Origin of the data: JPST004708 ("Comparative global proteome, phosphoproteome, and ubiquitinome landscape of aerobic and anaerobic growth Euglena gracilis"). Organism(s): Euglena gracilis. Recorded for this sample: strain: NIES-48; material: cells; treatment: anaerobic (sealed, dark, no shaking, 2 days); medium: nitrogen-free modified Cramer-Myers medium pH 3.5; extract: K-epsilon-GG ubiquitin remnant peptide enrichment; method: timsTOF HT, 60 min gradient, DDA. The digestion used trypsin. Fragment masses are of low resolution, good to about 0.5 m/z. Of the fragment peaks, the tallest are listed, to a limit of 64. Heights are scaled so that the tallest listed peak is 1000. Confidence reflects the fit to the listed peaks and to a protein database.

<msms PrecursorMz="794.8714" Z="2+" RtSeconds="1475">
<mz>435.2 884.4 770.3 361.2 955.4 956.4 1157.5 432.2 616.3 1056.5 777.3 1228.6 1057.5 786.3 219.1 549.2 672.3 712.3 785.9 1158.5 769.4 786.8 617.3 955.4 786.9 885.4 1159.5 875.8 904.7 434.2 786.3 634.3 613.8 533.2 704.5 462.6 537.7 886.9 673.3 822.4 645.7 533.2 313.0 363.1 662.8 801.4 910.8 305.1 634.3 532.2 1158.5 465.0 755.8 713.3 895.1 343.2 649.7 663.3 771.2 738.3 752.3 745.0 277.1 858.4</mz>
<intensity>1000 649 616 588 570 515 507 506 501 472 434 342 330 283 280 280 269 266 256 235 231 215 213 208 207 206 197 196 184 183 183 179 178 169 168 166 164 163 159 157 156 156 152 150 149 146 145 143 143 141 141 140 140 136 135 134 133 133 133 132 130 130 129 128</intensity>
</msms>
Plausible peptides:
1. FVNATTADGYNPYR: 99%
PTMs: none
Formula: C71H101N19O23
Error: -2.2 ppm
Explained intensity: 51%
Cleavages seen: 9 of 13
From protein: Beta-1,3-glucan phosphorylase (P1, A0A8D4WWT7)
Neutral mass: 1587.728 Da
Peak labels:
y3	435.2
y4	549.2
y5	712.3
y6	769.4
y7	884.4
y8	955.4
y9	1056.5
y10	1157.5
y11	1228.6
b3	361.2
b4	432.2
b5	533.2
b6	634.3
y4-17	532.2
y6-17	752.3
b3-18	343.2
b6-18	616.3
a2	219.1
prec-18^2+	785.9
y5 13C	713.3
y7 13C	885.4
y9 13C	1057.5
y10 13C	1158.5